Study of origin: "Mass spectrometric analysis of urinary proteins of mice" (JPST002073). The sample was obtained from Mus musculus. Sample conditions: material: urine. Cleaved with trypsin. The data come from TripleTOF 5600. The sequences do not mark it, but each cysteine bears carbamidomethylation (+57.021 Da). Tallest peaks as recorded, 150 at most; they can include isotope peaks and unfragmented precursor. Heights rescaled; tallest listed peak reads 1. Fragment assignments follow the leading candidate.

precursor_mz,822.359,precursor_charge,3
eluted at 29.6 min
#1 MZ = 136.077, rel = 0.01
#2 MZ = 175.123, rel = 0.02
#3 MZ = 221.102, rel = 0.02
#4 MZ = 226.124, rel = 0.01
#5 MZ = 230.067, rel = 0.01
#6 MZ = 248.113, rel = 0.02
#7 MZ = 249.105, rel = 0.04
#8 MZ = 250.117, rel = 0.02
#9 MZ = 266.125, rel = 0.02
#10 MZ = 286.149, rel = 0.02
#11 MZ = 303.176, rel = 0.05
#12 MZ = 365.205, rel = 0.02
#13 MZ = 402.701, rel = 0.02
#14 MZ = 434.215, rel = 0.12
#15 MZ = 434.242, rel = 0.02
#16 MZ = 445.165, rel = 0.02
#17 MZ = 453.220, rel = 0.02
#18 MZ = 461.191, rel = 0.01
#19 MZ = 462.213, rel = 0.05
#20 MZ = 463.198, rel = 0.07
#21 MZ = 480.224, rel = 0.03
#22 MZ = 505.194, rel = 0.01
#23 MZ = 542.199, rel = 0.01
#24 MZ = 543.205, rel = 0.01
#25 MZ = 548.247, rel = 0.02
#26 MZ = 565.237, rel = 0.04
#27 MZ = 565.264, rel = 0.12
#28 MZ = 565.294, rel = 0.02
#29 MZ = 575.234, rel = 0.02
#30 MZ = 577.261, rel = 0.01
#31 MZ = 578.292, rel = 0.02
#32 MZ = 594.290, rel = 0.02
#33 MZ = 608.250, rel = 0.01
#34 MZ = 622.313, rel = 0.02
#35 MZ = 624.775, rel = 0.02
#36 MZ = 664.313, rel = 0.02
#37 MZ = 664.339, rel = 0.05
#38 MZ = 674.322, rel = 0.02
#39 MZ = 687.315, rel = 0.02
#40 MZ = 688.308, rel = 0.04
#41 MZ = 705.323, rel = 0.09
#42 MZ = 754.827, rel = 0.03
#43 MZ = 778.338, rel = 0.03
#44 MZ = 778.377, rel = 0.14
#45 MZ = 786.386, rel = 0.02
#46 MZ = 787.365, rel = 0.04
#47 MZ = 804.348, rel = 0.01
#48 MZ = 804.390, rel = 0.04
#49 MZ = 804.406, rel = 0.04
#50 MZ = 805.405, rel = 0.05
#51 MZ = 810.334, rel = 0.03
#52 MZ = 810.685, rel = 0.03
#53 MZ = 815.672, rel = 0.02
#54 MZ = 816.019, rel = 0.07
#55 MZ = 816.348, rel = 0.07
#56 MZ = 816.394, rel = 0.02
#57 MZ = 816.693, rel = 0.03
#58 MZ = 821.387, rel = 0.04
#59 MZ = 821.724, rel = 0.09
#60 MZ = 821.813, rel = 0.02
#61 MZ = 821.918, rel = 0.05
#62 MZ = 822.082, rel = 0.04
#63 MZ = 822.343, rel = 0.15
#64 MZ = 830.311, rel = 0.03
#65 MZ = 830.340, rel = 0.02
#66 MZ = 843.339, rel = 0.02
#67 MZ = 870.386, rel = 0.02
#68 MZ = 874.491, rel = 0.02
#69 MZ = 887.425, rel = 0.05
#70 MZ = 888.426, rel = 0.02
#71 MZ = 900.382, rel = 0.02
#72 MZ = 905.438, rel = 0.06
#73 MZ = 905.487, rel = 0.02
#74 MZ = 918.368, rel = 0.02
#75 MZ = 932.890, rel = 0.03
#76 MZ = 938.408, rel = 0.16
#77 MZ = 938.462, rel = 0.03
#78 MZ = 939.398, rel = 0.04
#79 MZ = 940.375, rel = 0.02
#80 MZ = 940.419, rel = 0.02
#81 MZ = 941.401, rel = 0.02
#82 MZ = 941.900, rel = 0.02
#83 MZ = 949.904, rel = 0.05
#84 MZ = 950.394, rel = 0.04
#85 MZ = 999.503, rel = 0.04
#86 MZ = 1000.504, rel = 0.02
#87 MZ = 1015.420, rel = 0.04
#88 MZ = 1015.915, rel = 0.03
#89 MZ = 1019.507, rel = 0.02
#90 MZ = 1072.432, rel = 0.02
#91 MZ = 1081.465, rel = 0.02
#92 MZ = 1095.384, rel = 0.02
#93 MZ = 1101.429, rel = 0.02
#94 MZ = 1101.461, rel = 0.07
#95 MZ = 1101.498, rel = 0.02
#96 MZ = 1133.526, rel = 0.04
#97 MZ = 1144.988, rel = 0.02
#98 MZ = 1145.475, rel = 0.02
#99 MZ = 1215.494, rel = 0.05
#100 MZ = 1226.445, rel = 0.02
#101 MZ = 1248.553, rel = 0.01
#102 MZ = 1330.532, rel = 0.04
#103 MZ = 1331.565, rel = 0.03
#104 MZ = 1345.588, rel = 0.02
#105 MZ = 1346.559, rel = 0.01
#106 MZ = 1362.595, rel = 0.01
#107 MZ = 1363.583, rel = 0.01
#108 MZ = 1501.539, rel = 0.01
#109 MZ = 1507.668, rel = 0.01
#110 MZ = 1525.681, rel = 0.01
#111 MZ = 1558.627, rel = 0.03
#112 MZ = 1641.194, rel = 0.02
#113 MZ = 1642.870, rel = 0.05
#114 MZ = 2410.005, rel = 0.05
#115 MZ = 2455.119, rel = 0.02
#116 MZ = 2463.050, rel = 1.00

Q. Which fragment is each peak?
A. 303.176 y2; 434.215 y3; 565.264 y4; 664.339 y5; 778.377 y6; 938.408 y7; 1101.461 y8; 1215.494 y9; 608.250 y9(2+); 1330.532 y10; 266.125 b2; 480.224 b4; 577.261 b5; 705.323 b6; 286.149 y2-NH3; 461.191 y7-NH3(2+); 248.113 b2-H2O; 462.213 b4-H2O; 463.198 b4-NH3; 687.315 b6-H2O; 688.308 b6-NH3; 1346.559 b13-H2O; 136.077 Y immonium

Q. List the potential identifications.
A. QHVDPQATSGNDNYCNVMMQR [90%]

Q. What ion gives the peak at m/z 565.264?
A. m/z 565.264 is identified as y4, representing the last 4 residues (MMQR), charge 1+.

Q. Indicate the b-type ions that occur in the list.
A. b2, b4, b5 and b6.

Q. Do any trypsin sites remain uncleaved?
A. There are none.